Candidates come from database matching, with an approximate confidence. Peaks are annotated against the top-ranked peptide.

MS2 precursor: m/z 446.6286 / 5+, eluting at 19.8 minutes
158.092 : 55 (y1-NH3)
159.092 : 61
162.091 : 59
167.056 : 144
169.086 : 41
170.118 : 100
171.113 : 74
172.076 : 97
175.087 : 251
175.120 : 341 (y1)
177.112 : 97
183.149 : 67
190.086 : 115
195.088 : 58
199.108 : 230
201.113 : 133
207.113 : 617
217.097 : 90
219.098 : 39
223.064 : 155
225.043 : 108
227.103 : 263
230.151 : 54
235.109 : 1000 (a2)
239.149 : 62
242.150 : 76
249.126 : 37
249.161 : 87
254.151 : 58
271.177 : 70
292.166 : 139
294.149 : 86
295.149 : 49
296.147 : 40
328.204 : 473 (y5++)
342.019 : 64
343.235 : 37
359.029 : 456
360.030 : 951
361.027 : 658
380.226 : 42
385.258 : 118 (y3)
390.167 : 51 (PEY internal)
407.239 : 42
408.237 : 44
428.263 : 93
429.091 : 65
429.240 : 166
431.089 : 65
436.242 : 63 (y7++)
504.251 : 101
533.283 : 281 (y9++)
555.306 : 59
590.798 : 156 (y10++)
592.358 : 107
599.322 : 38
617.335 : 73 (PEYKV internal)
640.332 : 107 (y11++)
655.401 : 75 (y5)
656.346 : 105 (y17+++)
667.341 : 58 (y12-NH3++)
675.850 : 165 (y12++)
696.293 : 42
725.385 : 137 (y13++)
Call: DFPEYKVAVDGHTDNRPIR
Certainty: 99%
Modified residues: none | Precursor error: +4.1 ppm | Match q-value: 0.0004 | Source protein: Putative Outer membrane protein, OmpA/MotB family (NITMOv2_0198, A0A0K2G6R5) | Observed mass: 2228.107 Da | Residues whose order the peaks leave open: D1-F2, P3-K6, G11-H12, T13-D14, N15-R16, P17-I18

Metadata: Derived from Nitrospira moscoviensis. Experimental condition: strain: M-1; genome: NZ_CP011801.1; material: cells; medium: NOB mineral salts medium with nitrite; setting: membrane bioreactor, steady state; extract: membrane protein fraction (DDM solubilised). The protease used was trypsin. Source instrument: Q Exactive.